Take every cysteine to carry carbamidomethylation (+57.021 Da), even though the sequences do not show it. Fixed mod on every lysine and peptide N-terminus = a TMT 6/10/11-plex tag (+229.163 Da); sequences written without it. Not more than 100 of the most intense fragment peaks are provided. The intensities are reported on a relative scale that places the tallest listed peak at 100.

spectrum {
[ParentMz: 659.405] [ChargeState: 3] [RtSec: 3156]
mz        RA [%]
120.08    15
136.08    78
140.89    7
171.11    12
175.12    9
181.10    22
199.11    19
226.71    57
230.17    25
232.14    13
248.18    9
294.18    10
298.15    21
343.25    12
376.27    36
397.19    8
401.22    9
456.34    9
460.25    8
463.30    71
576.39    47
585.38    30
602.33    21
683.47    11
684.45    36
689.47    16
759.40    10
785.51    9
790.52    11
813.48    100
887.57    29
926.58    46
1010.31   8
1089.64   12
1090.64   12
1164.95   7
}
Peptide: ILEVELYPTLLSK (confidence 99%)
Mods: only the fixed ones | Elemental formula: C88[13C]8H160N16[15N]2O25 | Calculated monoisotopic mass: 1975.2011 Da | Residues whose order the peaks leave open: none
Assigned peaks: [(813.48, "b5"), (136.08, "immonium Y"), (463.30, "y2"), (576.39, "y3"), (926.58, "b6"), (376.27, "y1"), (684.45, "b4"), (585.38, "b3"), (887.57, "y6"), (230.17, "tag ion"), (181.10, "PT-H2O internal"), (199.11, "PT internal"), (689.47, "y4"), (1090.64, "b7+i"), (343.25, "b1"), (1089.64, "b7"), (171.11, "PT-CO internal"), (790.52, "y5"), (456.34, "b2")]

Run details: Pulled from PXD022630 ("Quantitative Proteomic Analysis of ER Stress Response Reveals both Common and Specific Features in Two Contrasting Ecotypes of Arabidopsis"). The sample analysed here came from Arabidopsis thaliana. Experimental condition: material: whole seedlings. Peptides were generated by digestion with trypsin. The fragmentation method was HCD, and the measurements were made on Q Exactive.